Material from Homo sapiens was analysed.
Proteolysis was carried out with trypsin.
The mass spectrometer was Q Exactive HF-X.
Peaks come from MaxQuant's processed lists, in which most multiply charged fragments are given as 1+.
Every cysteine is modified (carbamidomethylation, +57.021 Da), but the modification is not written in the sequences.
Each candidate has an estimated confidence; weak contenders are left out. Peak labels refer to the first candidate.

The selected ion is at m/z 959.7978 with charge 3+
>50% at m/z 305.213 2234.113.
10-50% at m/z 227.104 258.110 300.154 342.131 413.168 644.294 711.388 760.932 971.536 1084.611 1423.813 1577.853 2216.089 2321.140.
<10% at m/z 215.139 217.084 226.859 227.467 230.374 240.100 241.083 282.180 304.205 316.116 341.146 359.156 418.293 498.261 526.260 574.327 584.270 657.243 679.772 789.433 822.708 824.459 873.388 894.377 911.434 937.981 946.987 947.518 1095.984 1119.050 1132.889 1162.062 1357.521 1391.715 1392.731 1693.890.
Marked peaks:
574.33  y6
711.39  y7
824.46  y8
971.54  y9
1084.61  y10
1423.81  y13
760.93  y14^2
1577.85  y15
789.43  y15^2
946.99  y18^2
2234.11  y21
2321.14  y22
300.15  b3
644.29  b6
1357.52  b13
305.21  y3-18
937.98  y18-18^2
2216.09  y21-18
227.10  internal-PE
240.10  internal-EQ-18
258.11  internal-EQ
316.12  internal-GEE
342.13  internal-PED
413.17  internal-PEDA
Peptide candidates: {"IGEEQSPEDAEDGPPELLFIHGGHTAK[Label:2H(4)]": "probable"}
Modified residues: a SILAC label on K27 | Elemental formula: C125H185[2H]4N33O45 | Calculated monoisotopic mass: 2876.3766 Da | Precursor mass error: -1.8 ppm | Bonds covered: 12 of 26 | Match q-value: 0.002 | Protein match: Histone-binding protein RBBP4 (RBBP4, Q09028) | Location: 350-376 | Protein's organism: Homo sapiens | Residues whose order the peaks leave open: I1-E3, E4-Q5, P7-D9, A10-D12, P15-L17, G22-K27